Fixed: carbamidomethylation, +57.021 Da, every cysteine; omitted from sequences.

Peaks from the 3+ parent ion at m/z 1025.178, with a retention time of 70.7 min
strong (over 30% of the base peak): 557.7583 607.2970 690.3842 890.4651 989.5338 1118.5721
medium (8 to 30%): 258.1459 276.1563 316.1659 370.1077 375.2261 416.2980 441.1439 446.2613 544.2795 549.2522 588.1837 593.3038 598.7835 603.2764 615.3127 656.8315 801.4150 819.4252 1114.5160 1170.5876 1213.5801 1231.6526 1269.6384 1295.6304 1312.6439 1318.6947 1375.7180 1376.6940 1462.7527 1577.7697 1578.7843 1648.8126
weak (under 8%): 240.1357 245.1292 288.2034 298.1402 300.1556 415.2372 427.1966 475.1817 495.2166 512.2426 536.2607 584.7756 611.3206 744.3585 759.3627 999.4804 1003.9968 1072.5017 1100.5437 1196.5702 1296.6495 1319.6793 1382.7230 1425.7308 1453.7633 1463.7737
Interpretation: TGSNDKPQK[Carbamyl]DVVIADSGSLEVAEPFAVEK
How sure: 90%
Elemental formula: C132H213N35O49; Monoisotopic mass: 3072.5251 Da; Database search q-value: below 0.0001; Precursor neutral mass: 3072.512 Da
Labelled peaks: 245.13 int(PF) | 258.15 y2-H2O | 276.16 y2 | 298.14 int(AEP) | 300.16 int(IAD) | 316.17 int(PFA) | 375.23 y3 | 415.24 int(PFAV) | 446.26 y4 | 475.18 b5 | 544.28 int(PFAVE) | 549.25 b10-NH3 2+ | 557.76 b10 2+ | 598.78 b11-NH3 2+ | 603.28 b6 | 607.30 b11 2+ | 611.32 int(PQK[Carbamyl]DV) | 656.83 b12 2+ | 690.38 y6 | 801.42 y7-H2O | 819.43 y7 | 890.47 y8 | 989.53 y9 | 999.48 b9 | 1114.52 b10 | 1118.57 y10 | 1196.57 b11-NH3 | 1213.58 b11 | 1231.65 y11 | 1295.63 b12-NH3 | 1312.64 b12 | 1318.69 y12 | 1375.72 y13 | 1425.73 b13 | 1462.75 y14 | 1577.77 y15 | 1578.78 y15 M+1 | 1648.81 y16

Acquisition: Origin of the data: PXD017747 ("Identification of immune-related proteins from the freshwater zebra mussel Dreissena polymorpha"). The sample material stems from Dreissena polymorpha. Enzyme used for proteolysis: trypsin. Measured on Q Exactive HF.